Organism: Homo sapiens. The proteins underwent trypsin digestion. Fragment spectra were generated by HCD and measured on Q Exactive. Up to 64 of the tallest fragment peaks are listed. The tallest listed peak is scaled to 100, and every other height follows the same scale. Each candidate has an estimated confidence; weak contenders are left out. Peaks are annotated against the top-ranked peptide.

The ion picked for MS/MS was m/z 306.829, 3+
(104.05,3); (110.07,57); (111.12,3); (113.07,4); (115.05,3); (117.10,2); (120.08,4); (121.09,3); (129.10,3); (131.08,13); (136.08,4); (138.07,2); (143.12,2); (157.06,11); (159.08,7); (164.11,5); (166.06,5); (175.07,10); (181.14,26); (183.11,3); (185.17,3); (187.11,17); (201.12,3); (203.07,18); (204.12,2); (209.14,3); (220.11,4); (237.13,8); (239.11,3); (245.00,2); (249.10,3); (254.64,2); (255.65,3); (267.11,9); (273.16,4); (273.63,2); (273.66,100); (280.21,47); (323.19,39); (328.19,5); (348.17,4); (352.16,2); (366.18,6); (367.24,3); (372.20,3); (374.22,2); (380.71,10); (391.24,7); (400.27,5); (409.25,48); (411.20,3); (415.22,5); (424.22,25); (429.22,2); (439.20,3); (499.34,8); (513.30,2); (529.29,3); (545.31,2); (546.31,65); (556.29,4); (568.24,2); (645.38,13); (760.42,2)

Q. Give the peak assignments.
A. 110.07 is immonium H, 131.08 is a2, 159.08 is b2, 164.11 is y1-NH3, 175.07 is internal SD-CO, 181.14 is y1, 203.07 is internal SD, 209.14 is internal VH-CO, 237.13 is internal VH, 239.11 is internal HE-CO, 249.10 is internal HE-H2O, 267.11 is internal HE, 273.66 is y4^2, 280.21 is y2, 323.19 is y5^2, 348.17 is internal VHE-H2O, 352.16 is internal DVH, 366.18 is internal VHE, 372.20 is y6-NH3^2, 380.71 is y6^2, 391.24 is y3-H2O, 409.25 is y3, 415.22 is y7-H2O^2, 424.22 is y7^2, 439.20 is internal SDVH, 529.29 is y4-NH3, 546.31 is y4, 645.38 is y5

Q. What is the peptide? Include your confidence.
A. ASDVHEVR[+6.0201] 99%